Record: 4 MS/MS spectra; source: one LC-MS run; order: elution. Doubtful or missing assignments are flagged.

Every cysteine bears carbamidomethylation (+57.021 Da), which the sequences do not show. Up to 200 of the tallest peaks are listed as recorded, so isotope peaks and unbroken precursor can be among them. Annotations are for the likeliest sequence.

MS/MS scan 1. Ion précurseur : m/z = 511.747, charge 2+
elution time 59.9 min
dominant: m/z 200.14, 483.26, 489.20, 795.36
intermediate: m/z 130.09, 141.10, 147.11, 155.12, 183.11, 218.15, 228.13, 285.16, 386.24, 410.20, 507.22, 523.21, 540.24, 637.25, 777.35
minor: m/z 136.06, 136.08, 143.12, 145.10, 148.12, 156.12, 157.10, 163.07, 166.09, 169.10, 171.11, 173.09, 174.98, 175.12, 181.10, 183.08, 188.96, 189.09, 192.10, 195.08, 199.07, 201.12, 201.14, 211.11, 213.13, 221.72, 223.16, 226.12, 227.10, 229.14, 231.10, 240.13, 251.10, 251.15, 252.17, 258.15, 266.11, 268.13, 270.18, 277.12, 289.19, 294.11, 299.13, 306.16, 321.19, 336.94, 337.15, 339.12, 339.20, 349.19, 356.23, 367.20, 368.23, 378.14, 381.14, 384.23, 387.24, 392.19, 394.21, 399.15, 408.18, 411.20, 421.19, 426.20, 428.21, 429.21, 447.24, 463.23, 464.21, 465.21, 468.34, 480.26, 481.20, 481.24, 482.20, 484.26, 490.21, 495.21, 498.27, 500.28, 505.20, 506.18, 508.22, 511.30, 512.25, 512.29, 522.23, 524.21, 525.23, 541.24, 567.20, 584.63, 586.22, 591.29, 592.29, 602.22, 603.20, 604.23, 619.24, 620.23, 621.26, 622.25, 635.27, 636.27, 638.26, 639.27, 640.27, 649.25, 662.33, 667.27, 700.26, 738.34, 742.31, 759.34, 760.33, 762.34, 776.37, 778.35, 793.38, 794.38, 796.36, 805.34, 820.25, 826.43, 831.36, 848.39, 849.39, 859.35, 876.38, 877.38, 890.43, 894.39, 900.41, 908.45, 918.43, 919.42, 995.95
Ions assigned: 147.11: y1 +K, 218.15: y2 +A, 289.19: y3 +A, 386.24: y4 +P, 500.28: y5 +N, 639.27: y6 +D[Cation:Al], 738.34: y7 +V, 795.36: y8 +G, 908.45: y9 +I, 228.13: b2 +NI, 285.16: b3 +G, 384.23: b4 +V, 523.21: b5 +D[Cation:Al], 637.25: b6 +N, 805.34: b8 +PA, 876.38: b9 +A, 130.09: y1-NH3, 201.12: y2-NH3, 368.23: y4-H2O, 483.26: y5-NH3, 621.26: y6-H2O, 622.25: y6-NH3, 777.35: y8-H2O, 890.43: y9-H2O, 211.11: b2-NH3, 268.13: b3-NH3, 367.20: b4-NH3, 505.20: b5-H2O, 506.18: b5-NH3, 619.24: b6-H2O, 620.23: b6-NH3, 859.35: b9-NH3, 200.14: a2, 356.23: a4, 495.21: a5, 848.39: a9, 141.10: PA-CO internal, 143.12: IG-CO internal, 157.10: GV internal, 169.10: PA internal, 171.11: IG internal, 240.13: PAA internal, 270.18: IGV internal, 148.12: y1 iso1, 201.14: a2 iso1, 229.14: b2 iso1, 387.24: y4 iso1, 484.26: y5-NH3 iso1, 524.21: b5 iso1, 638.26: b6 iso1, 778.35: y8-H2O iso1, 796.36: y8 iso1, 849.39: a9 iso1, 877.38: b9 iso1
Hits:
  NIGVDNPAAK and an aluminium ion in place of three protons (+23.958 Da), position not fixed by the fragments, probable, 90%
From protein: T-complex protein 1 subunit beta (CCT2, P78371) | Taxon: Homo sapiens

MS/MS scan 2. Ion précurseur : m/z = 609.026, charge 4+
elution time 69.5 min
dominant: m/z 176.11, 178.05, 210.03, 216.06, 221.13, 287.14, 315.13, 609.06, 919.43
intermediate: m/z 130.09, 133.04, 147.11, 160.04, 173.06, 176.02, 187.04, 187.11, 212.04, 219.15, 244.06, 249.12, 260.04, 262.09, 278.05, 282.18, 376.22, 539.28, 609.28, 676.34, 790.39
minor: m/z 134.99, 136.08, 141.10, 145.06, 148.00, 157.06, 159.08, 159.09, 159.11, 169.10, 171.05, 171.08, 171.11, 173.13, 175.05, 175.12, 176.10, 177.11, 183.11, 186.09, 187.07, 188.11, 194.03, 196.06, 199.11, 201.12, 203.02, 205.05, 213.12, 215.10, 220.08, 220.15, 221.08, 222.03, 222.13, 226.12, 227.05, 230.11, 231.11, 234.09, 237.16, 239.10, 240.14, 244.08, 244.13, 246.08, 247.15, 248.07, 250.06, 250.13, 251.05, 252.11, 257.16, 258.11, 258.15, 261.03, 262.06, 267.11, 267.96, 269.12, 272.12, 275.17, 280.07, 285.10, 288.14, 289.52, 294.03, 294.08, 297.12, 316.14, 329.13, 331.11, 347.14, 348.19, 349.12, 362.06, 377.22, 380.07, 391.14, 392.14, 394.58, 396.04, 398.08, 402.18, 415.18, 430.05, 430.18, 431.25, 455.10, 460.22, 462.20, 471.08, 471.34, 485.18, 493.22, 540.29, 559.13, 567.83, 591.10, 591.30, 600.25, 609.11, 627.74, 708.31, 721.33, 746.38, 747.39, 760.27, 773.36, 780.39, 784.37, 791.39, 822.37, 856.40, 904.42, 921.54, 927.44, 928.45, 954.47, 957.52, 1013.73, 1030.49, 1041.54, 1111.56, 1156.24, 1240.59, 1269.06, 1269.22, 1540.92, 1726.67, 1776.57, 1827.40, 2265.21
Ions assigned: 147.11: y1 +K, 275.17: y2 +Q, 376.22: y3 +T, 539.28: y4 +Y, 676.34: y5 +H, 226.12: y5³⁺, 790.39: y6 +N, 927.44: y7 +H, 1111.56: y9 +AL, 216.06: b2 +[Carbamyl]-GD, 315.13: b3 +V, 462.20: b4 +F, 130.09: y1-NH3, 257.16: y2-H2O, 258.15: y2-NH3, 773.36: y6-NH3, 297.12: b3-H2O, 287.14: a3, 329.13: CSV-H2O internal, 331.11: TCS-H2O internal, 347.14: CSV internal, 348.19: VFT internal, 349.12: TCS internal, 402.18: HYT internal, 415.18: NHY internal, 485.18: M[Oxidation]HEA internal, 133.04: imm C(cam), 136.08: imm Y, 288.14: a3 iso1, 316.14: b3 iso1, 377.22: y3 iso1, 540.29: y4 iso1, 791.39: y6 iso1, 928.45: y7 iso1
Hits:
  [Carbamyl]-GDVFTCSVM[Oxidation]HEALHNHYTQK, probable, 85%
  other, unlikely, 15%

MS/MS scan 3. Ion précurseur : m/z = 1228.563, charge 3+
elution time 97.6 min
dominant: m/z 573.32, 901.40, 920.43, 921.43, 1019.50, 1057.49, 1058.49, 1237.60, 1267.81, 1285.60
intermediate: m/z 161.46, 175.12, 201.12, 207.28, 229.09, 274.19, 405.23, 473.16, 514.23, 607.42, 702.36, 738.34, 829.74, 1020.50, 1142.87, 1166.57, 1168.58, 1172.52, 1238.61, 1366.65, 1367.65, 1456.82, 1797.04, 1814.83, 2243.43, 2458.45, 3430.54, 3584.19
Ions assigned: 175.12: y1 +R, 274.19: y2 +V, 405.23: y3 +M, 573.32: y5 +PA, 702.36: y6 +E, 920.43: y7 +W[Dioxidation], 1019.50: y8 +V, 1166.57: y9 +F, 1237.60: y10 +A, 1366.65: y11 +E, 738.34: b7, 901.40: b8 +Y, 1057.49: b10 +GV, 1172.52: b11 +D, 1285.60: b12 +I, 229.09: NN internal, 473.16: NNED internal, 1020.50: y8 iso1, 1058.49: b10 iso1, 1238.61: y10 iso1, 1367.65: y11 iso1
Hits:
  HAQGGTWYGVDINNEDIADNFEAFVW[Dioxidation]EPAMVR, possible, 40%
  other, possible, 60%

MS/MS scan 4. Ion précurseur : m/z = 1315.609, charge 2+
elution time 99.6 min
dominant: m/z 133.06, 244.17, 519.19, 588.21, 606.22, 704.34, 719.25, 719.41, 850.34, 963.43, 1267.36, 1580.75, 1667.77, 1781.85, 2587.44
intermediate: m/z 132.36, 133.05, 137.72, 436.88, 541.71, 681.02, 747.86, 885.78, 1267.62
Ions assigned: 244.17: y2 +PK, 704.34: y7, 1580.75: y15, 1667.77: y16 +S, 519.19: b4, 606.22: b5 +S, 850.34: b7 +ML, 963.43: b8 +I, 588.21: b5-H2O, 719.25: b6-H2O
Hits:
  [Carbamyl]-SQMESMLISGYALNCVVGSQGMPK, possible, 40%
  other, possible, 60%

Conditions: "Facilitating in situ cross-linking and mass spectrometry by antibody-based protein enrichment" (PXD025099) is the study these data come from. Origin (species): Homo sapiens. Living human cells cross-linked in situ (formaldehyde or DSS, or none), lysed, CCT immunoprecipitated with antibody, digested with trypsin; LC-MS/MS on Q Exactive HF, cross-linked peptide identification. Experimental condition: treatment: no cross-linker; extract: anti-CCT antibody immunoprecipitation. Enzyme: trypsin. Tandem mass spectra were obtained on Q Exactive HF by means of HCD fragmentation.